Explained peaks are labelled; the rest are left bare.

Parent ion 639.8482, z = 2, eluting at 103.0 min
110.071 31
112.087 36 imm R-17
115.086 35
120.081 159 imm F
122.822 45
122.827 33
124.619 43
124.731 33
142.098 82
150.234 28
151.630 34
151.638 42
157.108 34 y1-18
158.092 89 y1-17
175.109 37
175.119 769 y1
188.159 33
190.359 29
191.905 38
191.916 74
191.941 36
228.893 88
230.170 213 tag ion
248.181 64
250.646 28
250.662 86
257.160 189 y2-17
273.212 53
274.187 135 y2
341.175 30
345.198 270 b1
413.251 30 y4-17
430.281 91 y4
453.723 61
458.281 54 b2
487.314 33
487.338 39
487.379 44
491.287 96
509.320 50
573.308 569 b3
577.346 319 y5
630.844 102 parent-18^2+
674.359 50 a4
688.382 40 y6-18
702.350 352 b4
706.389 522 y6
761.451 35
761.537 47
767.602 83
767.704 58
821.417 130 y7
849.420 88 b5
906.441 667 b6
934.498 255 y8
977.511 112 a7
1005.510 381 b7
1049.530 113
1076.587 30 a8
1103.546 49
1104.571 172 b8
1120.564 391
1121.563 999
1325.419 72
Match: [TMT6plex]-DLDEFGVVR
Estimated probability: 99%
Mods: a TMT 6/10/11-plex tag on the N-terminus | Calculated mass: 1277.6819 Da | Cleavages seen: 8 of 8 | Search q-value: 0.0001 | Source protein: DNA-directed RNA polymerase subunit beta (rpoB, A0AAQ2MYH5) | Protein positions: 820-828 | Protein's organism: Lacticaseibacillus rhamnosus | Stretches of unproven order: none

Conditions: Source species: Lacticaseibacillus rhamnosus. The study compares the proteomes of naturally secreted extracellular vesicles (EVs) and artificially generated cell-derived vesicles (CDVs) from a water kefir isolate of Lactobacillus rhamnosus. The vesicle types were also compared in antioxidant and anti-inflammatory cell assays. Six samples were TMT 6-plex labelled and pooled into one LC-MS/MS run. Sample details: strain: BS-Pro-8 (KCTC 15876BP); material: bacterial vesicles (extracellular vesicles and cell-derived vesicles, pooled); method: TMT 6-plex, nano-LC C18, Orbitrap Exploris 480; tmt channels: extracellular vesicles and cell-derived vesicles. The proteins had been digested by trypsin. Precursors were fragmented using HCD.